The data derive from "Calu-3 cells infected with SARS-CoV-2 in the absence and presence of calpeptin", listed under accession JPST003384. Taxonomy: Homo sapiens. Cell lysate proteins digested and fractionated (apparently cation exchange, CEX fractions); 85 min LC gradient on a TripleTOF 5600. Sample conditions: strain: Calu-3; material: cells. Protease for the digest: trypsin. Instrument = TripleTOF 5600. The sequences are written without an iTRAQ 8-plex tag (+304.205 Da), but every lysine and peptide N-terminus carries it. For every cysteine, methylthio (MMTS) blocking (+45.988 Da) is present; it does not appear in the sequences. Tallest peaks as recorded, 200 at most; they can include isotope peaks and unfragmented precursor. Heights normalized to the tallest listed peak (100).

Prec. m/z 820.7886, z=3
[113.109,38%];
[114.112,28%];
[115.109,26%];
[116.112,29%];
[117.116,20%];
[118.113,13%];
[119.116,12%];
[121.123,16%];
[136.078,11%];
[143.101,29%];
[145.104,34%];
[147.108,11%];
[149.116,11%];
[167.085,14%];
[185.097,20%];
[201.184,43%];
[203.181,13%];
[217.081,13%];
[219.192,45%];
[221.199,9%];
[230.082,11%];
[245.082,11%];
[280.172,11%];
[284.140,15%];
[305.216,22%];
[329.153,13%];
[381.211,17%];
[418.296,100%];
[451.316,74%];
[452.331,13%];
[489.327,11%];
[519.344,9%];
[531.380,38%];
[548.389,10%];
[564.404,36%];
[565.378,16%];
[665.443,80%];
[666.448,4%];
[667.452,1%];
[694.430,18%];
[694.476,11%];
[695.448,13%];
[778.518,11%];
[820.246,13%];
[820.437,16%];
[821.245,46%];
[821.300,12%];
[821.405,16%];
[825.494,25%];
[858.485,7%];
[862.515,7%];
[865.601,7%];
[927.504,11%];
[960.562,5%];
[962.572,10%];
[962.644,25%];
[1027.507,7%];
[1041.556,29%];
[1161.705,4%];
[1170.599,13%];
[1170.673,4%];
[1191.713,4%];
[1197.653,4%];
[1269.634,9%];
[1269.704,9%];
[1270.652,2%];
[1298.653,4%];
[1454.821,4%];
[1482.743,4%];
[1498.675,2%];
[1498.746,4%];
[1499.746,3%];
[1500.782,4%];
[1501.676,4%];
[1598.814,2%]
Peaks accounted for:
y1 +K 451.316
y2 +I 564.404
y3 +T 665.443
y4 +L 778.518
b1 +I 418.296
b2 +L 531.380
b3 +Y 694.430
b4 +M 825.494
b6 +TD 1041.556
b7 +E 1170.599
b10 +VND 1498.746
internal TD 217.081
Y immonium 136.078
tag reporter 113.109
tag reporter 114.112
tag reporter 115.109
tag reporter 116.112
tag reporter 117.116
tag reporter 118.113
tag reporter 119.116
tag reporter 121.123
y3 13C 666.448
y3 13C2 667.452
b10 13C 1499.746
Candidate sequences: {"ILYMTDEVNDPSLTIK": 0.99}
Mods: only the fixed ones
Formula: C96[13C]14H182N24[15N]2O34S
Monoisotopic mass: 2459.3443 Da
Precursor error: -0.1 ppm
Matched intensity: 49%
Cleavages seen: 11 of 15
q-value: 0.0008
Observed mass: 2459.344 Da